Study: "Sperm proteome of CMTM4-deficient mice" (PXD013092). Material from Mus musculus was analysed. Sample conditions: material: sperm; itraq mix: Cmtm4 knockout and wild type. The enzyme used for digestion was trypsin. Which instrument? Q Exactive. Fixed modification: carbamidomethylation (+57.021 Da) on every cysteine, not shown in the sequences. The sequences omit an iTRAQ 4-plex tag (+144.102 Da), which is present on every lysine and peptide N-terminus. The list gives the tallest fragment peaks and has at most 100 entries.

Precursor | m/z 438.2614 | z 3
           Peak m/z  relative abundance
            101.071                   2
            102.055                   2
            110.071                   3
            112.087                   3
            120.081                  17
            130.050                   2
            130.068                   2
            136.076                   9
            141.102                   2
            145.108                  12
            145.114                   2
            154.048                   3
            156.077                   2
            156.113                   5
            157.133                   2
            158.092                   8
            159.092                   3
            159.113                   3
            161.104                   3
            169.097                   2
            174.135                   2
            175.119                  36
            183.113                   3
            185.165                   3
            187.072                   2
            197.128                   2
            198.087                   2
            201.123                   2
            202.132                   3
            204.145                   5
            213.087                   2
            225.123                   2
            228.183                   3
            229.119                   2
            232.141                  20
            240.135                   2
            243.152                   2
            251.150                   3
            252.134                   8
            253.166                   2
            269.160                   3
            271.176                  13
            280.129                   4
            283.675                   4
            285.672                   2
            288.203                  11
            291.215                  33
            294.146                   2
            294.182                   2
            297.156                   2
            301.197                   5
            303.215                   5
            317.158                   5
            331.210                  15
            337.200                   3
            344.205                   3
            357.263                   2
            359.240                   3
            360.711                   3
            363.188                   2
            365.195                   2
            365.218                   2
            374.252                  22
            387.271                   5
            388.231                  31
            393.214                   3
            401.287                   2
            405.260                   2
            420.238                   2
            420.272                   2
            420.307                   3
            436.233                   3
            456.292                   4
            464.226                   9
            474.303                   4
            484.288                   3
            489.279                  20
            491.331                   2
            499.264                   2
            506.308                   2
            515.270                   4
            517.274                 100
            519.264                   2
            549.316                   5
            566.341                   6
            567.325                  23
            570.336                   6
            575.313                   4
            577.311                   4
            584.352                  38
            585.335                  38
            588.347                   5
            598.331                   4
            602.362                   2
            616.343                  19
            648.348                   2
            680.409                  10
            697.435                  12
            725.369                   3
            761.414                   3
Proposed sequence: not identified
Neutral mass: 1311.762 Da